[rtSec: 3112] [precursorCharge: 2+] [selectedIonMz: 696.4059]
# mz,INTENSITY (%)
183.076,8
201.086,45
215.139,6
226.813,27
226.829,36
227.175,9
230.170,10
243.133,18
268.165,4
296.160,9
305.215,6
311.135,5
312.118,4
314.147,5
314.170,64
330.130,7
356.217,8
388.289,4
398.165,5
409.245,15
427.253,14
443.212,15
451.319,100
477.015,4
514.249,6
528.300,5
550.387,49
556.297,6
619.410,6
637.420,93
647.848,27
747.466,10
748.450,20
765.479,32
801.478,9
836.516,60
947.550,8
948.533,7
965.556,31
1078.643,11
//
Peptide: EAILEAQSVK(tmtpro) (0.99)
Modifications: a TMTpro tag on K10
Elemental formula: C55[13C]7H107N13[15N]2O20
Mass error: -1.4 ppm
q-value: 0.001
Peak annotations: y1 = 451.32, y3 = 637.42, b3 = 314.17, y5 = 836.52, y2 = 550.39, b2 = 201.09, y4 = 765.48, y6 = 965.56, y4-NH3 = 748.45, internal LE = 243.13, b4-H2O = 409.25, b4 = 427.25, y7 = 1078.64, y4-H2O = 747.47, b3-H2O = 296.16, internal IL = 227.18, b2-H2O = 183.08, y6-H2O = 947.55, internal ILE = 356.22, y6-NH3 = 948.53, b5 = 556.30, intact tag = 305.22, internal LE-CO = 215.14, y3-H2O = 619.41, a5 = 528.30

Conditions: Digestion protease: trypsin. Instrument = Orbitrap Fusion Lumos.